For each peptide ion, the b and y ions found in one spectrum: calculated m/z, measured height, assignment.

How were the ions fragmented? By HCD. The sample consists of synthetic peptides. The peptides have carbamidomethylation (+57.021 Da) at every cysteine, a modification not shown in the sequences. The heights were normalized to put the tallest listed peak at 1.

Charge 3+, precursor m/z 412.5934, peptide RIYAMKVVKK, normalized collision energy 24
mz[147.113]=0.86 y1
mz[237.176]=0.10 y4²⁺
mz[275.208]=0.16 y2
mz[301.223]=0.11 y5²⁺
mz[374.276]=0.26 y3
mz[431.752]=0.47 b7²⁺
mz[433.256]=0.12 b3
mz[473.345]=0.64 y4
mz[481.286]=0.21 b8²⁺
mz[545.334]=0.70 b9²⁺
mz[601.440]=0.34 y5
mz[635.333]=1.00 b5
mz[763.428]=0.18 b6
mz[862.497]=0.14 b7
mz[961.565]=0.24 b8

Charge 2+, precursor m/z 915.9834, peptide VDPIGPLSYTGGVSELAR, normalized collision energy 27
mz[175.119]=0.02 y1
mz[215.103]=0.01 b2
mz[246.156]=0.02 y2
mz[312.155]=0.13 b3
mz[359.240]=0.02 y3
mz[425.239]=0.05 b4
mz[482.261]=0.13 b5
mz[488.283]=0.01 y4
mz[575.315]=0.05 y5
mz[579.314]=0.01 b6
mz[674.383]=0.01 y6
mz[675.357]=0.13 y13²⁺
mz[692.398]=0.04 b7
mz[703.867]=0.19 y14²⁺
mz[731.405]=0.03 y7
mz[760.409]=0.02 y15²⁺
mz[779.430]=0.03 b8
mz[788.426]=0.09 y8
mz[808.936]=1.00 y16²⁺
mz[866.449]=0.07 y17²⁺
mz[889.474]=0.14 y9
mz[942.493]=0.02 b9
mz[1043.541]=0.01 b10
mz[1052.537]=0.13 y10
mz[1100.562]=0.01 b11
mz[1139.569]=0.15 y11
mz[1157.584]=0.01 b12
mz[1252.653]=0.02 y12
mz[1256.652]=0.01 b13
mz[1349.706]=0.24 y13
mz[1406.727]=0.33 y14
mz[1519.812]=0.02 y15
mz[1616.864]=0.01 y16

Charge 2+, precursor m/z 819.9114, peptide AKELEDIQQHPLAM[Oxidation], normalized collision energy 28
mz[166.053]=0.25 y1
mz[200.139]=0.61 b2
mz[237.090]=0.34 y2
mz[329.182]=0.51 b3
mz[350.174]=0.06 y3
mz[442.266]=0.22 b4
mz[447.227]=1.00 y4
mz[528.272]=0.08 b9²⁺
mz[571.309]=0.19 b5
mz[584.286]=0.29 y5
mz[596.801]=0.19 b10²⁺
mz[645.328]=0.07 b11²⁺
mz[686.336]=0.23 b6
mz[701.870]=0.42 b12²⁺
mz[712.345]=0.09 y6
mz[720.345]=0.02 y12²⁺
mz[737.388]=0.37 b13²⁺
mz[784.393]=0.11 y13²⁺
mz[799.420]=0.22 b7
mz[840.403]=0.23 y7
mz[927.478]=0.09 b8
mz[953.487]=0.19 y8
mz[1055.537]=0.15 b9
mz[1068.514]=0.33 y9
mz[1192.596]=0.58 b10
mz[1197.557]=0.37 y10
mz[1310.641]=0.30 y11
mz[1402.733]=0.04 b12
mz[1439.683]=0.25 y12
mz[1473.770]=0.05 b13

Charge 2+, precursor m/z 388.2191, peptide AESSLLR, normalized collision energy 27
mz[175.119]=0.08 y1
mz[201.087]=0.26 b2
mz[244.663]=0.01 y4²⁺
mz[288.119]=0.02 b3
mz[288.203]=0.07 y2
mz[352.701]=0.01 y6²⁺
mz[401.287]=0.06 y3
mz[488.319]=0.13 y4
mz[575.351]=1.00 y5
mz[704.394]=0.07 y6

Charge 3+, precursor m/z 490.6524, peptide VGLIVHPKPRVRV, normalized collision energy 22
mz[118.086]=0.02 y1
mz[157.097]=0.08 b2
mz[270.181]=0.24 b3
mz[383.265]=0.14 b4
mz[426.282]=0.27 y7²⁺
mz[482.334]=0.05 b5
mz[494.812]=0.67 y8²⁺
mz[544.346]=1.00 y9²⁺
mz[600.888]=0.65 y10²⁺
mz[619.393]=0.08 b6
mz[657.430]=0.20 y11²⁺
mz[685.941]=0.45 y12²⁺

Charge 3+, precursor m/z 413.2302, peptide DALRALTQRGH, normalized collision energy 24
mz[156.077]=1.00 y1
mz[187.071]=0.17 b2
mz[228.632]=0.04 b4²⁺
mz[264.150]=0.08 b5²⁺
mz[299.656]=0.14 y5²⁺
mz[300.155]=0.08 b3
mz[371.216]=0.06 b7²⁺
mz[391.717]=0.08 y7²⁺
mz[456.257]=0.06 b4
mz[469.768]=0.14 y8²⁺
mz[497.258]=0.30 y4
mz[513.296]=0.11 b9²⁺
mz[526.310]=0.81 y9²⁺
mz[527.294]=0.28 b5
mz[541.807]=0.30 b10²⁺
mz[561.828]=0.18 y10²⁺
mz[598.306]=0.39 y5
mz[640.378]=0.16 b6

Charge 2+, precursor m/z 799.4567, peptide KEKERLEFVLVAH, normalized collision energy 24
mz[156.077]=1.00 y1
mz[227.114]=0.67 y2
mz[326.182]=0.22 y3
mz[439.266]=0.14 y4
mz[538.335]=0.04 y5
mz[580.327]=0.08 b9²⁺
mz[636.869]=0.31 b10²⁺
mz[670.888]=0.12 y11²⁺
mz[671.383]=0.07 b5
mz[685.403]=0.04 y6
mz[686.403]=0.51 b11²⁺
mz[721.922]=0.83 b12²⁺
mz[735.409]=0.07 y12²⁺
mz[913.510]=0.08 b7
mz[1060.579]=0.03 b8
mz[1159.647]=0.14 b9
mz[1272.731]=0.13 b10
mz[1371.799]=0.28 b11
mz[1442.837]=0.32 b12

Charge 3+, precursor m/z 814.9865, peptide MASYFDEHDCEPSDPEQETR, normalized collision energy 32
mz[175.119]=0.05 y1
mz[203.085]=0.19 b2
mz[276.167]=0.11 y2
mz[290.117]=0.09 b3
mz[380.185]=0.07 y6²⁺
mz[405.209]=0.04 y3
mz[437.699]=0.01 y7²⁺
mz[529.741]=0.06 y9²⁺
mz[533.268]=0.11 y4
mz[662.310]=0.04 y5
mz[759.363]=1.00 y6
mz[800.321]=0.07 y13²⁺
mz[864.842]=0.02 y14²⁺
mz[874.390]=0.07 y7
mz[922.355]=0.02 y15²⁺
mz[961.422]=0.07 y8
mz[981.377]=0.01 b8
mz[995.890]=0.04 y16²⁺
mz[1058.475]=0.32 y9
mz[1077.421]=0.02 y17²⁺
mz[1120.937]=0.07 y18²⁺
mz[1156.456]=0.04 y19²⁺
mz[1187.517]=0.04 y10
mz[1256.435]=0.01 b10
mz[1347.548]=0.06 y11
mz[1385.477]=0.02 b11
mz[1462.575]=0.06 y12
mz[1482.530]=0.03 b12
mz[1599.634]=0.01 y13

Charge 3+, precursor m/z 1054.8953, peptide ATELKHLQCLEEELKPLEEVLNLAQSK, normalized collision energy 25
mz[147.113]=0.05 y1
mz[173.092]=0.03 b2
mz[234.145]=0.20 y2
mz[302.135]=0.19 b3
mz[362.203]=0.16 y3
mz[415.219]=0.23 b4
mz[433.241]=0.18 y4
mz[543.314]=0.11 b5
mz[546.325]=0.07 y5
mz[597.819]=0.02 b10²⁺
mz[660.367]=0.12 y6
mz[670.875]=0.12 y12²⁺
mz[680.373]=0.04 b6
mz[726.861]=0.10 b12²⁺
mz[734.922]=0.17 y13²⁺
mz[773.452]=0.10 y7
mz[791.383]=0.39 b13²⁺
mz[793.457]=0.15 b7
mz[847.925]=0.54 b14²⁺
mz[855.985]=0.04 y15²⁺
mz[872.520]=0.07 y8
mz[911.972]=0.87 b15²⁺
mz[920.507]=0.06 y16²⁺
mz[921.515]=0.12 b8
mz[960.498]=0.03 b16²⁺
mz[985.028]=0.03 y17²⁺
mz[1001.563]=0.12 y9
mz[1017.040]=0.03 b17²⁺
mz[1041.570]=0.05 y18²⁺
mz[1081.546]=0.09 b9
mz[1081.562]=0.09 b18²⁺
mz[1121.585]=0.03 y19²⁺
mz[1130.605]=0.06 y10
mz[1146.083]=0.03 b19²⁺
mz[1185.615]=0.06 y20²⁺
mz[1194.630]=0.06 b10
mz[1195.617]=0.09 b20²⁺
mz[1242.157]=0.05 y21²⁺
mz[1252.159]=0.06 b21²⁺
mz[1309.181]=0.03 b22²⁺
mz[1310.686]=0.22 y22²⁺
mz[1323.673]=0.08 b11
mz[1340.742]=1.00 y12
mz[1365.723]=0.05 b23²⁺
mz[1374.734]=0.04 y23²⁺
mz[1401.241]=0.03 b24²⁺
mz[1452.715]=0.04 b12
mz[1465.271]=0.02 b25²⁺
mz[1468.837]=0.05 y13
mz[1581.758]=0.05 b13
mz[1694.842]=0.07 b14
mz[1822.937]=0.02 b15

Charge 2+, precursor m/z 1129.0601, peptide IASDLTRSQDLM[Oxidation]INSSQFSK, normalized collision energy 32
mz[147.113]=0.12 y1
mz[234.145]=0.42 y2
mz[381.213]=0.66 y3
mz[509.272]=0.17 y4
mz[596.304]=0.30 y5
mz[674.332]=0.12 b12²⁺
mz[683.336]=0.35 y6
mz[757.420]=0.15 b7
mz[797.379]=0.49 y7
mz[910.463]=0.27 y8
mz[935.970]=0.12 y16²⁺
mz[972.511]=0.20 b9
mz[993.483]=0.15 y17²⁺
mz[1057.498]=0.11 y9
mz[1072.518]=0.17 y19²⁺
mz[1087.538]=1.00 b10
mz[1170.582]=0.13 y10
mz[1200.622]=0.37 b11
mz[1347.657]=0.23 b12
mz[1460.741]=0.22 b13
mz[1574.784]=0.15 b14

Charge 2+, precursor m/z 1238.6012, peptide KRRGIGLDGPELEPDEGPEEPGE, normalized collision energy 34
mz[148.060]=0.01 y1
mz[205.082]=0.05 y2
mz[285.203]=0.03 b2
mz[302.135]=0.36 y3
mz[431.177]=0.04 y4
mz[441.304]=0.07 b3
mz[498.326]=0.01 b4
mz[590.333]=0.04 b11²⁺
mz[611.410]=0.01 b5
mz[646.875]=0.01 b12²⁺
mz[657.273]=0.08 y6
mz[668.431]=0.02 b6
mz[711.397]=0.09 b13²⁺
mz[714.294]=0.10 y7
mz[759.923]=0.01 b14²⁺
mz[781.516]=0.04 b7
mz[817.436]=0.65 b15²⁺
mz[843.337]=0.12 y8
mz[881.958]=0.20 b16²⁺
mz[896.542]=1.00 b8
mz[910.469]=0.03 b17²⁺
mz[953.564]=0.02 b9
mz[958.995]=0.01 b18²⁺
mz[1023.516]=0.14 b19²⁺
mz[1055.416]=0.23 y10
mz[1088.037]=0.27 b20²⁺
mz[1136.564]=0.01 b21²⁺
mz[1165.075]=0.02 b22²⁺
mz[1174.554]=0.08 y22²⁺
mz[1179.659]=0.03 b11
mz[1184.459]=0.01 y11
mz[1292.743]=0.01 b12
mz[1421.786]=0.02 b13
mz[1580.660]=0.01 y15

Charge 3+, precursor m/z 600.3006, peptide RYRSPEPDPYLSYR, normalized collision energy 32
mz[175.119]=0.06 y1
mz[238.640]=0.02 b3²⁺
mz[282.156]=0.02 b4²⁺
mz[338.182]=0.01 y2
mz[395.204]=0.15 b6²⁺
mz[399.711]=0.04 y6²⁺
mz[425.214]=0.01 y3
mz[443.730]=0.01 b7²⁺
mz[501.244]=1.00 b8²⁺
mz[505.751]=0.02 y8²⁺
mz[538.298]=0.02 y4
mz[549.770]=0.01 b9²⁺
mz[631.302]=0.03 b10²⁺
mz[687.844]=0.02 b11²⁺
mz[701.362]=0.02 y5
mz[731.360]=0.03 b12²⁺
mz[740.365]=0.01 y12²⁺
mz[789.400]=0.01 b6
mz[798.414]=0.52 y6
mz[812.891]=0.01 b13²⁺
mz[821.897]=0.02 y13²⁺
mz[913.441]=0.01 y7
mz[1001.480]=0.01 b8
mz[1010.494]=0.06 y8
mz[1236.589]=0.01 y10

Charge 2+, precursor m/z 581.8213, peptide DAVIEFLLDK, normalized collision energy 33
mz[147.113]=0.07 y1
mz[187.071]=1.00 b2
mz[262.140]=0.26 y2
mz[286.140]=0.61 b3
mz[318.192]=0.01 y5²⁺
mz[375.224]=0.31 y3
mz[399.224]=0.04 b4
mz[439.255]=0.02 y7²⁺
mz[488.308]=0.17 y4
mz[488.789]=0.01 y8²⁺
mz[528.266]=0.02 b5
mz[635.376]=0.36 y5
mz[675.335]=0.01 b6
mz[764.419]=0.67 y6
mz[788.419]=0.01 b7
mz[877.503]=0.81 y7
mz[976.571]=0.16 y8
mz[1047.609]=0.01 y9